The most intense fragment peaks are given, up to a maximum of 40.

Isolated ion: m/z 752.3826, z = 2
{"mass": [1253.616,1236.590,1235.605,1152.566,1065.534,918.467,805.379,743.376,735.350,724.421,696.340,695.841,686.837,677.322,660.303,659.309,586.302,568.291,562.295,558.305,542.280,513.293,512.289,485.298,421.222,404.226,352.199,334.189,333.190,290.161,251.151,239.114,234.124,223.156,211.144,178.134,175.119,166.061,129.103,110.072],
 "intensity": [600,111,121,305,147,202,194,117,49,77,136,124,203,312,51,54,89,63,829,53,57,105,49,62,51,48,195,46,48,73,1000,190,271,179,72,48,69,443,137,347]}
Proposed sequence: IHTSFLQN[+0.9840]GTATGR
Est. probability: 0.99
Mods: deamidation on N8; Formula: C64H102N20O22; Theoretical neutral mass: 1502.7478 Da; Intensity explained: 80%; Cleavages seen: 11 of 13; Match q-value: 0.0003; Source protein: DNA polymerase I (polA, A0AAI8MQY8); Protein positions: 646-659; Organism: Helicobacter cinaedi; Residues whose order the peaks leave open: G9-T10, T12-G13
Ion assignments:
110.072 Imm-H
175.119 y1
223.156 a2
239.114 internal-HT
251.151 b2
333.190 y3
334.189 b3-H2O
352.199 b3
404.226 y4
421.222 b4-H2O
558.305 a5
562.295 y6
568.291 b5-H2O
586.302 b5
659.309 y7-H2O
677.322 y7
686.837 y13-H2O^2+
695.841 y13^2+
696.340 y13^2+ isotope
743.376 prec-H2O^2+
805.379 y8
918.467 y9
1065.534 y10
1152.566 y11
1235.605 y12-H2O
1236.590 y12-NH3
1253.616 y12

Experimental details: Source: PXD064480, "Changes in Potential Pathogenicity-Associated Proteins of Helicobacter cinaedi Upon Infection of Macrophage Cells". The sample comes from Helicobacter cinaedi CCUG 18818 = ATCC BAA-847. Sample conditions: strain: ATCC BAA-847. Digested with trypsin. Instrument = Q Exactive HF.